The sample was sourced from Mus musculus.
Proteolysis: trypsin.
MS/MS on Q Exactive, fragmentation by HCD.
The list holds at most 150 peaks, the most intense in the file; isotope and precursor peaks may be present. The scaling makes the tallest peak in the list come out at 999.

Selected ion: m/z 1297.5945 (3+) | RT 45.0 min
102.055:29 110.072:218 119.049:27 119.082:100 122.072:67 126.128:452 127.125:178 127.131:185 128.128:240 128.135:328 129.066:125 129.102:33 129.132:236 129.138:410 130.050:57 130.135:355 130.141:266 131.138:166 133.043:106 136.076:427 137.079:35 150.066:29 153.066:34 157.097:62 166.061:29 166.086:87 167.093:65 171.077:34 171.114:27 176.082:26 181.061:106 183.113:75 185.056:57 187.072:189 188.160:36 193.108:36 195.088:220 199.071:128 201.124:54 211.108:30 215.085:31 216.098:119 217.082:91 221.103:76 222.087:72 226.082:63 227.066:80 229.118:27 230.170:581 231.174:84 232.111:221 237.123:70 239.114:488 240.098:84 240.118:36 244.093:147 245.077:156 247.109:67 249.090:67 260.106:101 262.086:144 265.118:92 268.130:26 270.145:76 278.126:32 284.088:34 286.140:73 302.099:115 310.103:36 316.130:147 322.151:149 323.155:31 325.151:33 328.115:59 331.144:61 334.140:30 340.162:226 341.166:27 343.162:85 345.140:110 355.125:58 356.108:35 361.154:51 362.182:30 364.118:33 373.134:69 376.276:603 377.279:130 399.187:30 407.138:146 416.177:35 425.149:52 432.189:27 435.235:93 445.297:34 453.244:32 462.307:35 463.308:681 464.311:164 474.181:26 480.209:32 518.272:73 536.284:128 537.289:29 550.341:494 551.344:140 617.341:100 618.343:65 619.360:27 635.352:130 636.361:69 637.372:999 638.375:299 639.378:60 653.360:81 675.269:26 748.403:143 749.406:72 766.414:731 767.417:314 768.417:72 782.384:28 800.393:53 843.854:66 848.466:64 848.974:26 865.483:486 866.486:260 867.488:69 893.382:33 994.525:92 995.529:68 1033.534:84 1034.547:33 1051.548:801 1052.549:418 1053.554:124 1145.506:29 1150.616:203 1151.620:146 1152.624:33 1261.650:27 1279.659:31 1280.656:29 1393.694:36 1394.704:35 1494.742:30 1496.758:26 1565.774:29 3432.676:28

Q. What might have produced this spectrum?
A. THTLTVM[Oxidation]TDEQEDEGVYTC[Carbamidomethyl]VATNEVGEVESSSK[TMT6plex]
How sure: near certain, 99%

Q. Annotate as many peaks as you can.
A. 102.06 (imm(E)), 110.07 (imm(H)), 126.13 (reporter), 127.13 (reporter), 127.13 (reporter), 128.13 (reporter), 128.14 (reporter), 129.10 (internal-GV-CO), 129.13 (reporter), 129.14 (reporter), 130.14 (reporter), 130.14 (reporter), 131.14 (reporter), 133.04 (imm(C(cam))), 136.08 (imm(Y)), 137.08 (imm(Y) M+1), 157.10 (internal-GV), 171.11 (internal-VA), 183.11 (internal-TV-H2O), 187.07 (internal-EG), 199.07 (internal-TD-H2O), 201.12 (internal-TV), 211.11 (internal-EV-H2O), 216.10 (internal-TN), 217.08 (internal-TD), 221.10 (b2-H2O), 226.08 (internal-NE-H2O), 227.07 (internal-DE-H2O), 229.12 (internal-EV), 230.17 (tag ion), 231.17 (tag ion M+1), 232.11 (internal-C[Carbamidomethyl]V-CO), 237.12 (internal-YT-CO), 239.11 (b2), 240.12 (b2 M+1), 244.09 (internal-NE), 245.08 (internal-DE), 247.11 (internal-VM[Oxidation]), 249.09 (internal-M[Oxidation]T), 260.11 (internal-C[Carbamidomethyl]V), 262.09 (internal-TC[Carbamidomethyl]), 265.12 (internal-YT), 268.13 (internal-EGV-H2O), 284.09 (internal-DEG-H2O), 286.14 (internal-EGV), 302.10 (internal-DEG), 322.15 (b3-H2O), 323.16 (b3-H2O M+1), 325.15 (internal-NEV-H2O), 331.14 (internal-C[Carbamidomethyl]VA), 340.16 (b3), 341.17 (b3 M+1), 343.16 (internal-NEV), 345.14 (internal-TNE), 355.13 (internal-DEQ-H2O), 361.15 (internal-TC[Carbamidomethyl]V), 364.12 (internal-M[Oxidation]TD), 373.13 (internal-DEQ), 376.28 (y1), 377.28 (y1 M+1), 407.14 (internal-YTC[Carbamidomethyl]-H2O), 416.18 (internal-ATNE), 425.15 (internal-YTC[Carbamidomethyl]), 432.19 (internal-TC[Carbamidomethyl]VA), 435.24 (b4-H2O), 445.30 (y2-H2O), 453.24 (b4), 463.31 (y2), 464.31 (y2 M+1), 474.18 (internal-TDEQ), 536.28 (b5-H2O), 537.29 (b5-H2O M+1), 550.34 (y3), 551.34 (y3 M+1), 619.36 (y4-H2O), 635.35 (b6-H2O), 637.37 (y4), 638.38 (y4 M+1), 639.38 (y4 M+2), 653.36 (b6), 748.40 (y5-H2O), 749.41 (y5-H2O M+1), 766.41 (y5), 767.42 (y5 M+1), 768.42 (y5 M+2), 782.38 (b7-H2O), 800.39 (b7), 865.48 (y6), 866.49 (y6 M+1), 867.49 (y6 M+2), 893.38 (b16-NH3²⁺), 994.53 (y7), 995.53 (y7 M+1), 1033.53 (y8-H2O), 1051.55 (y8), 1052.55 (y8 M+1), 1053.55 (y8 M+2), 1145.51 (b10), 1150.62 (y9), 1151.62 (y9 M+1), 1152.62 (y9 M+2), 1261.65 (y10-H2O), 1279.66 (y10), 1280.66 (y10 M+1), 1393.69 (y11), 1394.70 (y11 M+1), 1494.74 (y12), 1565.77 (y13)